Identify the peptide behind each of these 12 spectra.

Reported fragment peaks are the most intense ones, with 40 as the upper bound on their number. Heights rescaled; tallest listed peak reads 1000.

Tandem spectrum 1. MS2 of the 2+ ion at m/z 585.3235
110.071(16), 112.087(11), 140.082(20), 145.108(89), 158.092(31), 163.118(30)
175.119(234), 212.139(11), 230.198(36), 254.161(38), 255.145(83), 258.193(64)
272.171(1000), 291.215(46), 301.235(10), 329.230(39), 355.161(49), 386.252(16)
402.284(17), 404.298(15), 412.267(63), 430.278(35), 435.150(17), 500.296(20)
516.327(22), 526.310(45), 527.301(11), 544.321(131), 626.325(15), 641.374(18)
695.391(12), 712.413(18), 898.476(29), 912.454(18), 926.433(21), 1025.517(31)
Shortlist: {"[iTRAQ4plex]-LATNPAADPR": "confident, 99%"}
Modifications: an iTRAQ 4-plex tag on the N-terminus | Elemental formula: C47[13C]3H84N15[15N]O16 | Bonds covered: 8 of 9 | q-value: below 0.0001
What each peak is:
ion	m/z
y2	272.171
y1	175.119
b4	544.321
cleaved tag	145.108
y2-17	255.145
b1	258.193
b3-18	412.267
int(PAAD)	355.161
b4-18	526.310
b2	329.230
y2-18	254.161
a1	230.198
b3	430.278
y1-17	158.092
b8	898.476
a4	516.327
y9	912.454
b5	641.374
b6	712.413
a3	402.284
y6	626.325
b6-17	695.391
immonium R-17	112.087
a2	301.235

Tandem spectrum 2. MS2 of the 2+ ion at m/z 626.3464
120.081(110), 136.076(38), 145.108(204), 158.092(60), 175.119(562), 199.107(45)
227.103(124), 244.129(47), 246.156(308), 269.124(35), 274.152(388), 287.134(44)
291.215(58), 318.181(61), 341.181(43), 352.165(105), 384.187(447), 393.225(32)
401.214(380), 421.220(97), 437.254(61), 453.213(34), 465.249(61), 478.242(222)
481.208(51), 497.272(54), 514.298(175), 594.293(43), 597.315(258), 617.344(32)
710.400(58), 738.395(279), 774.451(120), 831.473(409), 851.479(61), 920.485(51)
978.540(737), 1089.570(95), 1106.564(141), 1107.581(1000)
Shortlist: {"[iTRAQ4plex]-EFGFIIPER": "confident, 99%"}
Modifications: an iTRAQ 4-plex tag on the N-terminus | Elemental formula: C57[13C]3H90N13[15N]O15 | Bonds covered: 6 of 8 | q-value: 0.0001
What each peak is:
ion	m/z
y8	978.540
y1	175.119
y3-17	384.187
y7	831.473
b1	274.152
y3	401.214
a1	246.156
b5	738.395
b3	478.242
cleaved tag	145.108
y4	514.298
int(PE)	227.103
y6	774.451
immonium F	120.081
int(FGF)	352.165
b2	421.220
int(FGFI)	465.249
int(GFI)	318.181
b6	851.479
y1-17	158.092
a5	710.400
y4-17	497.272
int(PE-28)	199.107
y2-17	287.134
a2	393.225
parent-18(2+)	617.344

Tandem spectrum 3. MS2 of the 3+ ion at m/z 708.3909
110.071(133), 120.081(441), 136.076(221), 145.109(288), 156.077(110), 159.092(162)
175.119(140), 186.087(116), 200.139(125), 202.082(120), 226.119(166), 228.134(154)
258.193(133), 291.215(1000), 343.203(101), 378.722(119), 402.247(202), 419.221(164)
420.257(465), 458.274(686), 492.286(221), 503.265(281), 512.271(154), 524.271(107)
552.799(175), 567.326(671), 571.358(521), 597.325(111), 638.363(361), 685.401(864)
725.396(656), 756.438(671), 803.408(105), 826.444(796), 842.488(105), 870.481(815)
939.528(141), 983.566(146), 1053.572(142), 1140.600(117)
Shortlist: {"[iTRAQ4plex]-IAELNANLSNLTSAFEK[iTRAQ4plex]": "confident, 99%"}
Modifications: an iTRAQ 4-plex tag on the N-terminus and an iTRAQ 4-plex tag on K17 | Elemental formula: C88[13C]6H155N23[15N]2O30 | Bonds covered: 15 of 16 | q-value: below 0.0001
What each peak is:
ion	m/z
y1	291.215
b5	685.401
b7	870.481
y6	826.444
b3	458.274
b6	756.438
y3	567.326
y5	725.396
b4	571.358
y2	420.257
immonium F	120.081
y4	638.363
cleaved tag	145.109
y2-18	402.247
int(LN)	228.134
b8	983.566
y8	1053.572
y7	939.528
b1	258.193
int(LN-28)	200.139
int(SN)	202.082
y9	1140.600
int(NA)	186.087
a7	842.488

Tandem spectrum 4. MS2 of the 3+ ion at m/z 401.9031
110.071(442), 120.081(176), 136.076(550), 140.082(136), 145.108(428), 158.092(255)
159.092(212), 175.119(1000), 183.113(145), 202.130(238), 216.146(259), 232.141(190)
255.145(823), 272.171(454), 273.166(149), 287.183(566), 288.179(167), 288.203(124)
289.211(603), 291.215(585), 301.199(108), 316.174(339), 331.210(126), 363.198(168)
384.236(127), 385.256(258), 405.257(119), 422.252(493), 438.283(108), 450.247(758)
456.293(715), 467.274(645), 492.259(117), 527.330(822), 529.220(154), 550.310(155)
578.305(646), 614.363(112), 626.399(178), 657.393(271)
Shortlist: {"[iTRAQ4plex]-AAYQVAALPR": "confident, 99%"}
Modifications: an iTRAQ 4-plex tag on the N-terminus | Elemental formula: C52[13C]3H90N15[15N]O14 | Bonds covered: 9 of 9 | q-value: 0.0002
What each peak is:
ion	m/z
y1	175.119
y2-17	255.145
y5	527.330
b3	450.247
y4	456.293
b4	578.305
b2	287.183
immonium Y	136.076
a3	422.252
y2	272.171
cleaved tag	145.108
b1	216.146
y3	385.256
y1-17	158.092
y6	626.399
a4	550.310
y4-18	438.283

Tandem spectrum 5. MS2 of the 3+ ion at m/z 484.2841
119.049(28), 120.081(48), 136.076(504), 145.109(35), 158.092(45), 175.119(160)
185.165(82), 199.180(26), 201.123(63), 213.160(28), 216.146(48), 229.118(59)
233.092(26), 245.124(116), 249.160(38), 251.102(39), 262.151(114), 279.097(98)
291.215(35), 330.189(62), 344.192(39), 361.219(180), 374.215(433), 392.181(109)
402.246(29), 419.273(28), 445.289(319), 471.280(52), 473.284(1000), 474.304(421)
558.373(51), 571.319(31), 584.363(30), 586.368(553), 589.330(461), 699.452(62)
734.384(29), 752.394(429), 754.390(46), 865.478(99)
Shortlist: {"[iTRAQ4plex]-ATGVLLYDLVSR": "confident, 99%"}
Modifications: an iTRAQ 4-plex tag on the N-terminus | Elemental formula: C63[13C]3H111N16[15N]O19 | Bonds covered: 10 of 11 | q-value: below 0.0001
What each peak is:
ion	m/z
b4	473.284
b5	586.368
immonium Y	136.076
y5	589.330
b3	374.215
y6	752.394
y4	474.304
a4	445.289
y3	361.219
y1	175.119
y2-17	245.124
y2	262.151
int(LYD)	392.181
y7	865.478
int(YD)	279.097
int(VL-28)	185.165
int(DL-28)	201.123
b6	699.452
int(DL)	229.118
a5	558.373
b1	216.146
y1-17	158.092
int(YD-28)	251.102
y3-17	344.192
cleaved tag	145.109
y5-18	571.319
y6-18	734.384
int(VL)	213.160

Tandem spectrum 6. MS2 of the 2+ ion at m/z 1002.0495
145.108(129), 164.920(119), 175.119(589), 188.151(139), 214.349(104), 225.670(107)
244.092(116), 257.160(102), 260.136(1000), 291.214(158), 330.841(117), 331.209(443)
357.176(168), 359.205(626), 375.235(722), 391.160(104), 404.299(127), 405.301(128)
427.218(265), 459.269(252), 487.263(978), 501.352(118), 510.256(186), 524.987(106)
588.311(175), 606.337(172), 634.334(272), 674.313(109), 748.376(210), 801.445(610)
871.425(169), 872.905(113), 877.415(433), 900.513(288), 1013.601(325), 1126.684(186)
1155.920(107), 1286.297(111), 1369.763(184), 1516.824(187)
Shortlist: {"[iTRAQ4plex]-DVQFNEIIVPTLDTVR": "confident, 99%"}
Modifications: an iTRAQ 4-plex tag on the N-terminus | Elemental formula: C87[13C]3H147N22[15N]O28 | Bonds covered: 11 of 15 | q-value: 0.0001
What each peak is:
ion	m/z
b1	260.136
b3	487.263
y3	375.235
b2	359.205
y7	801.445
y1	175.119
a2	331.209
b6	877.415
y9	1013.601
y8	900.513
b4	634.334
int(PTLD)	427.218
a3	459.269
b5	748.376
y13	1516.824
y10	1126.684
y12	1369.763
a4	606.337
int(NEI)	357.176
cleaved tag	145.108
int(NE)	244.092
int(FNE)	391.160
y2-17	257.160

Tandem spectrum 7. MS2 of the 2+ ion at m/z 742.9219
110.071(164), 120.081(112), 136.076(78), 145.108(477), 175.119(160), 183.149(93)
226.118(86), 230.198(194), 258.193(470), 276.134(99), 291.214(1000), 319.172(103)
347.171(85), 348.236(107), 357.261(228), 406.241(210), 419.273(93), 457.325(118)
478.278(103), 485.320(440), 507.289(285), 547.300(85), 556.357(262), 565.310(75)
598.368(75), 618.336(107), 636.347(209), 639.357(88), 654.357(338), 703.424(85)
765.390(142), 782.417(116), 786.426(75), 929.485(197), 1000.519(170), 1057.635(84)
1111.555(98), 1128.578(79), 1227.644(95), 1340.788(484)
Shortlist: {"[iTRAQ4plex]-LVQAFQFTDK[iTRAQ4plex]": "confident, 99%"}
Modifications: an iTRAQ 4-plex tag on the N-terminus and an iTRAQ 4-plex tag on K10 | Elemental formula: C64[13C]6H109N15[15N]2O18 | Bonds covered: 9 of 9 | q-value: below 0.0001
What each peak is:
ion	m/z
y1	291.214
cleaved tag	145.108
b1	258.193
b3	485.320
y4	654.357
y3	507.289
b4	556.357
b2	357.261
y2	406.241
y4-18	636.347
y6	929.485
a1	230.198
y7	1000.519
y5-17	765.390
a3	457.325
y5	782.417
immonium F	120.081
int(FQ)	276.134
y8-17	1111.555
y9	1227.644
b5	703.424
int(QAF)	347.171
y8	1128.578

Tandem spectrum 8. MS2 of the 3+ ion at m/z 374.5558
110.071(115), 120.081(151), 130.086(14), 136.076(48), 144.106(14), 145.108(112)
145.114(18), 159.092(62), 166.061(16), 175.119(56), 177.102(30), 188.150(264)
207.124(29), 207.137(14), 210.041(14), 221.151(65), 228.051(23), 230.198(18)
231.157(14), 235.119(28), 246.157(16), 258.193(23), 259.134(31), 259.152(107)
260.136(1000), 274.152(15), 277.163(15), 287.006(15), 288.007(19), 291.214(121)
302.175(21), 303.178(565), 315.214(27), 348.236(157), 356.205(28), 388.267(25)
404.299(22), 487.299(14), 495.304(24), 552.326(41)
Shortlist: {"[iTRAQ4plex]-NPITGFGK[iTRAQ4plex]": "confident, 99%"}
Modifications: an iTRAQ 4-plex tag on the N-terminus and an iTRAQ 4-plex tag on K8 | Elemental formula: C46[13C]6H84N12[15N]2O13 | Bonds covered: 6 of 7 | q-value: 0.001
What each peak is:
ion	m/z
y2	348.236
immonium F	120.081
y1	291.214
cleaved tag	145.108
b1	259.152
y4	552.326
b2	356.205
y3	495.304
a1	231.157

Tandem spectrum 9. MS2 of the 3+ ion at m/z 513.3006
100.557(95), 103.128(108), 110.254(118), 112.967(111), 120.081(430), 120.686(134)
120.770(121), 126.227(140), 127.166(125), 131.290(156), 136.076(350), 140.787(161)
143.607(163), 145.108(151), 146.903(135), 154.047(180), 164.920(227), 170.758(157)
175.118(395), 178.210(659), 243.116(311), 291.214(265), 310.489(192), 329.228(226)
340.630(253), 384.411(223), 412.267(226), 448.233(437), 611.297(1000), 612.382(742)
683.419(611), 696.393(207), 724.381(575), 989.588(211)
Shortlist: {"[iTRAQ4plex]-AITLSALIYC[Carbamidomethyl]LR": "fairly confident, 90%"}
Modifications: an iTRAQ 4-plex tag on the N-terminus and carbamidomethylation on C10 | Elemental formula: C67[13C]3H120N17[15N]O18S | Bonds covered: 5 of 11 | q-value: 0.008
What each peak is:
ion	m/z
y4	611.297
b5-18	612.382
b6-18	683.419
y5	724.381
y3	448.233
y1	175.118
immonium Y	136.076
b2	329.228
b3-18	412.267
cleaved tag	145.108

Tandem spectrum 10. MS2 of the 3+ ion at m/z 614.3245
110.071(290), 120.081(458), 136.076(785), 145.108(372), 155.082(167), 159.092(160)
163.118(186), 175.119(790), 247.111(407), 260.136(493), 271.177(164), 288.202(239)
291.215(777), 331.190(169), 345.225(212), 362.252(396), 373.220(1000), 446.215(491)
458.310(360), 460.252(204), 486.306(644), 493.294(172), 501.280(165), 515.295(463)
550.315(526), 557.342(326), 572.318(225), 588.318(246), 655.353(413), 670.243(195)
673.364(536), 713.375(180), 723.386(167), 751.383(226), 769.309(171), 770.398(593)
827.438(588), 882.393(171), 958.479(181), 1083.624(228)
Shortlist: {"[iTRAQ4plex]-AALDGTPGMIGYGMAK[iTRAQ4plex]": "confident, 99%"}
Modifications: an iTRAQ 4-plex tag on the N-terminus and an iTRAQ 4-plex tag on K16 | Elemental formula: C75[13C]6H133N19[15N]2O23S2 | Bonds covered: 11 of 15 | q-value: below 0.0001
What each peak is:
ion	m/z
immonium Y	136.076
y1	291.215
y6	770.398
b8	827.438
b6	673.364
y4	550.315
b4	515.295
b6-18	655.353
y2	362.252
cleaved tag	145.108
b5	572.318
y2-17	345.225
b9	958.479
y5	713.375
y3	493.294
int(PG)	155.082

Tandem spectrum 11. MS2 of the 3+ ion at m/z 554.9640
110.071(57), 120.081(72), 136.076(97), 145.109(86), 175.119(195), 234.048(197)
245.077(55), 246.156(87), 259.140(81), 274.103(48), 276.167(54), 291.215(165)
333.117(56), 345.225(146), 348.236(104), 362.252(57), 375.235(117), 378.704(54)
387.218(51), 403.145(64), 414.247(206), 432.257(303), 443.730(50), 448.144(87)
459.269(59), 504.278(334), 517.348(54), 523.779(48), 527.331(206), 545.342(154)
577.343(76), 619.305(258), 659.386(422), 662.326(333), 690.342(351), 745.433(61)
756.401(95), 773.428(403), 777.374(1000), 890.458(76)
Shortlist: {"[iTRAQ4plex]-TVSLNNLSADEVTR": "confident, 99%"}
Modifications: an iTRAQ 4-plex tag on the N-terminus | Elemental formula: C66[13C]3H119N20[15N]O26 | Bonds covered: 13 of 13 | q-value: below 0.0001
What each peak is:
ion	m/z
y7	777.374
b5	659.386
b6	773.428
y6	690.342
y4	504.278
b3	432.257
y5	619.305
b4-18	527.331
b3-18	414.247
y1	175.119
b4	545.342
b2	345.225
y3	375.235
b6-17	756.401
b1	246.156
cleaved tag	145.109
y2-17	259.140
y8	890.458
int(SADE)	403.145
a6	745.433
int(DE)	245.077
y2	276.167
a4	517.348
int(SAD)	274.103

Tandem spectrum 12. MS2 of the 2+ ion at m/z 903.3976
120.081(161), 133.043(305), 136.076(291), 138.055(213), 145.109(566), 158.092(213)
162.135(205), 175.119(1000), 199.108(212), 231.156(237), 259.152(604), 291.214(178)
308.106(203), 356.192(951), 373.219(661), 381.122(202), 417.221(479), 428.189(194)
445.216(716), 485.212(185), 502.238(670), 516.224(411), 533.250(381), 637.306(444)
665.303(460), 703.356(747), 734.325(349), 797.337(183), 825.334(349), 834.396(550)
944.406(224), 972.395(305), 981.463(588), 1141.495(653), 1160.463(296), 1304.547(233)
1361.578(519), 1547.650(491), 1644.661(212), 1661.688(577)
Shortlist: {"[iTRAQ4plex]-NGEGYC[Carbamidomethyl]FMGLC[Carbamidomethyl]PTR": "confident, 99%"}
Modifications: an iTRAQ 4-plex tag on the N-terminus, carbamidomethylation on C6 and carbamidomethylation on C11 | Elemental formula: C73[13C]3H116N21[15N]O23S3 | Bonds covered: 11 of 13 | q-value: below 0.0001
What each peak is:
ion	m/z
y1	175.119
y3-17	356.192
y6	703.356
b3	445.216
b4	502.238
y3	373.219
y9	1141.495
b1	259.152
y8	981.463
cleaved tag	145.109
y7	834.396
y11	1361.578
y13	1547.650
a3	417.221
b5	665.303
a5	637.306
y4-17	516.224
y4	533.250
b6	825.334
b7	972.395
immonium C(cam)	133.043
b9	1160.463
immonium Y	136.076
a1	231.156
y10	1304.547
a7	944.406
y1-17	158.092
int(PT)	199.108
int(C[Carbamidomethyl]F)	308.106
int(GYC[Carbamidomethyl])	381.122
b3-17	428.189
b4-17	485.212
a6	797.337
immonium F	120.081

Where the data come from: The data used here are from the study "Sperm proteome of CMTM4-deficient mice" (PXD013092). Species of origin: Mus musculus. Sample details: material: sperm; itraq mix: Cmtm4 knockout and wild type. Digestion protease: trypsin. Measured on Q Exactive.